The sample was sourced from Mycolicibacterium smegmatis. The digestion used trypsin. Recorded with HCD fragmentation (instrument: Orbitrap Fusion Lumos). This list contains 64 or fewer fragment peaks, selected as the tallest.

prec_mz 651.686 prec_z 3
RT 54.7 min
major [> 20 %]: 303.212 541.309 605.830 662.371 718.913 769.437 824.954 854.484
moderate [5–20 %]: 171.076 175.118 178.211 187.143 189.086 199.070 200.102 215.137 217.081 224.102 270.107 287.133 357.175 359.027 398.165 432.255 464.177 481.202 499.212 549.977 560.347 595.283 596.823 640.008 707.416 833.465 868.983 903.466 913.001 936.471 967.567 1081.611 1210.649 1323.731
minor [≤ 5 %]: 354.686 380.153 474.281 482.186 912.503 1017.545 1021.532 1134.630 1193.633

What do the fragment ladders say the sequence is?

Precursor m/z 651.686, charge 3+, neutral mass 1952.036 Da.

y series, reading in from the C-terminus, initial value water plus a proton (19.018):
y1 175.118: +156.100 = R
y2 303.212: +128.094 = K
y3 432.255: +129.043 = E
y4 560.347: +128.092 = K
y5 707.416: +147.069 = F
y6 854.484: +147.068 = F
y7 967.567: +113.083 = L/I
y8 1081.611: +114.044 = N
y9 1210.649: +129.038 = E
y10 1323.731: +113.082 = L/I
From the last y ion to the intact peptide (MH+): 629.31 = an unassigned stretch

Result: [629.31 Da]LENLFFKEKR, incomplete where a mass is shown. Any L could be I.

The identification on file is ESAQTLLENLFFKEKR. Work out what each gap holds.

Gap 629.31 -> ESAQTL (629.302)
Total: 1952.037 Da calculated, 1952.036 Da from the precursor.

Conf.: 99%
Peak labels: y1 (175.118) | y2 (303.212) | y3 (432.255) | y4 (560.347) | y5 (707.416) | y6 (854.484) | y7 (967.567) | y8 (1081.611) | y8++ (541.309) | y9 (1210.649) | y9++ (605.830) | y10 (1323.731) | y10++ (662.371) | y11++ (718.913) | y12++ (769.437) | y13++ (833.465) | y14++ (868.983) | y15++ (912.503) | b2 (217.081) | y9-NH3 (1193.633) | y9-H2O++ (596.823) | y13-NH3++ (824.954) | b2-H2O (199.070) | b3-H2O (270.107) | b4-H2O (398.165) | b5-H2O (499.212) | a2 (189.086) | internal TL-CO (187.143) | internal AQ (200.102) | internal TL (215.137) | internal SAQ (287.133) | internal LEN (357.175) | y15++ iso1 (913.001)
Probable second peptide in the scan: HGISAEIVEIDGTGVLWR/3 at m/z 651.35, with y3 (474.281) | b6 (595.283) | y8 (903.466) | b9 (936.471)